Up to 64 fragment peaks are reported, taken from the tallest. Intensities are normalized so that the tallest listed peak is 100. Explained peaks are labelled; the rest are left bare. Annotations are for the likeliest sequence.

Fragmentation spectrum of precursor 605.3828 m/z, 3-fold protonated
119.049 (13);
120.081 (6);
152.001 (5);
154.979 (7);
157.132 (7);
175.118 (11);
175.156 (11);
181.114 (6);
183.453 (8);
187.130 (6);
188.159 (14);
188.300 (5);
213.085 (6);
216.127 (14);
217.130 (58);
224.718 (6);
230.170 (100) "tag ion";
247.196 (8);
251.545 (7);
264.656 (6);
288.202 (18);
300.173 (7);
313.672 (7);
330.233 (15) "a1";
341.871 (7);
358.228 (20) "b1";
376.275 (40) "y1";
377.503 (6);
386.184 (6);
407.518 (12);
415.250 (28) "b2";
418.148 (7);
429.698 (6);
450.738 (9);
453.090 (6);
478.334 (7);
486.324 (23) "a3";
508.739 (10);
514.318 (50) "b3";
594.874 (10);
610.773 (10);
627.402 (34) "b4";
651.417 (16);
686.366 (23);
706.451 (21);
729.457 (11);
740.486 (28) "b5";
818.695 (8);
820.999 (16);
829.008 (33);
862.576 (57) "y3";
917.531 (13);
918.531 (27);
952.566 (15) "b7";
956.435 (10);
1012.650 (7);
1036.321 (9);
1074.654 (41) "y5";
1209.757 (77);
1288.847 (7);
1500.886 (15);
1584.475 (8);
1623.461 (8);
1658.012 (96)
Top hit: [+229.1629]-QGVLLPDK[+229.1629]EK[+229.1629] (prob. 0.99)
Modifications: a TMT 6/10/11-plex tag on the N-terminus, a TMT 6/10/11-plex tag on K8 and a TMT 6/10/11-plex tag on K10 | Monoisotopic mass: 1813.1282 Da | Intensity explained: 38% | Protein's organism: Mus musculus | Measured neutral mass: 1813.127 Da

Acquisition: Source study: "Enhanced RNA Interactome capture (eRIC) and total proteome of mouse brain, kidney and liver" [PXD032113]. Organism(s): Mus musculus. Recorded for this sample: strain: C57BL/6J; genotype: wild type. Protein digestion was performed with trypsin. Instrument | Orbitrap Fusion Lumos.